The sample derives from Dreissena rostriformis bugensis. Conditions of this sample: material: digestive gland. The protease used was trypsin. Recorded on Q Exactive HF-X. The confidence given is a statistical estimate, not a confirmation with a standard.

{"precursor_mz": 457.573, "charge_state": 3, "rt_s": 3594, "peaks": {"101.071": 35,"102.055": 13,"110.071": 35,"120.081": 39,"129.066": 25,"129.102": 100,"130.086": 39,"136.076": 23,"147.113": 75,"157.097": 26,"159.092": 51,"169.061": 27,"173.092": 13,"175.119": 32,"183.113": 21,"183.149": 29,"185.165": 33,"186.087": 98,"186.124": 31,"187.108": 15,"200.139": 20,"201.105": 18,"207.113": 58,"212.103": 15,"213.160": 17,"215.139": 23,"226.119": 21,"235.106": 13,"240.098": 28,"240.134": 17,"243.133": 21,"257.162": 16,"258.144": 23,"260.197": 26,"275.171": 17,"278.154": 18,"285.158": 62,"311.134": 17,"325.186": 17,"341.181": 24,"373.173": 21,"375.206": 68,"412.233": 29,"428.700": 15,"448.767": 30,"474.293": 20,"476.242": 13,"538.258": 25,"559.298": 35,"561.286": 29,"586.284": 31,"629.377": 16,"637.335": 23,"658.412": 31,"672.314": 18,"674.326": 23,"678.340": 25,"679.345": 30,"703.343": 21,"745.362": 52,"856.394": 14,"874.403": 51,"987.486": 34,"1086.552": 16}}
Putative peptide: VGQVLEADFHQK (confidence 0.99)
Modified residues: none
Molecular formula: C61H95N17O19
Calculated mass: 1369.6990 Da
Intensity explained: 39%
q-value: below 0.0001
Stretches of unproven order: V1-G2
Peak assignments:
129.102,a2
147.113,y1
285.158,b3
745.362,y6
874.403,y7
130.086,y1-NH3
120.081,Imm-F
110.071,Imm-H
559.298,y4
101.071,Imm-Q
987.486,y8
412.233,y3
157.097,b2
258.144,y2-NH3
674.326,y5
275.171,y2
257.162,a3
1086.552,y9
428.700,y7-H2O++
856.394,y7-H2O
102.055,Imm-E